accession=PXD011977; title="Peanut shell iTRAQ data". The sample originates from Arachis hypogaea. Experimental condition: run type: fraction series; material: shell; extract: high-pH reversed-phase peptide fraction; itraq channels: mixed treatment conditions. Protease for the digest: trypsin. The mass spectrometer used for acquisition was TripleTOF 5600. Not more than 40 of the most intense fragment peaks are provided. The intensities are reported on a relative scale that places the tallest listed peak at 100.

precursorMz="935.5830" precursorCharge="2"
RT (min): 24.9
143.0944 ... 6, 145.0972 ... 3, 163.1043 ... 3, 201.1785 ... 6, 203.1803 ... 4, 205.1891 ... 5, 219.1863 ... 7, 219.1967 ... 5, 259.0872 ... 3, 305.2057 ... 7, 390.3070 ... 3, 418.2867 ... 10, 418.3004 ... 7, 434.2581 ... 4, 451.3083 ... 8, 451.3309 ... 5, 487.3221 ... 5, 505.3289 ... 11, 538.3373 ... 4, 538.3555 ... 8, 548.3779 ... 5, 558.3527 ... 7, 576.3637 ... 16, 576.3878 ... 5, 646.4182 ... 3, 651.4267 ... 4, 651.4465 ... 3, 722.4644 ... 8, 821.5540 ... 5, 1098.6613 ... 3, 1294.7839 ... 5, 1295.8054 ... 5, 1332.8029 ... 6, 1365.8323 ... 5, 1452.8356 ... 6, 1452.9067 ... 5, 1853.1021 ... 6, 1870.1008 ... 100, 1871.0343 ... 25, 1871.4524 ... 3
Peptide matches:
  (itraq8)-LSAPVNYVAISK(itraq8), probability 99%
Chemical formula: C72[13C]14H144N20[15N]2O23
Error: +17.6 ppm
Backbone bonds with an ion: 9 of 11
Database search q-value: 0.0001
Order taken from the database: P4-V5, N6-Y7
Explained peaks:
  390.3070 a1
  418.3004 b1
  451.3309 y1
  487.3221 b2-H2O
  505.3289 b2
  538.3555 y2
  548.3779 a3
  558.3527 b3-H2O
  576.3637 b3
  651.4267 y3
  722.4644 y4
  821.5540 y5
  1098.6613 y7
  1294.7839 y9
  1332.8029 b10
  1365.8323 y10
  1452.8356 y11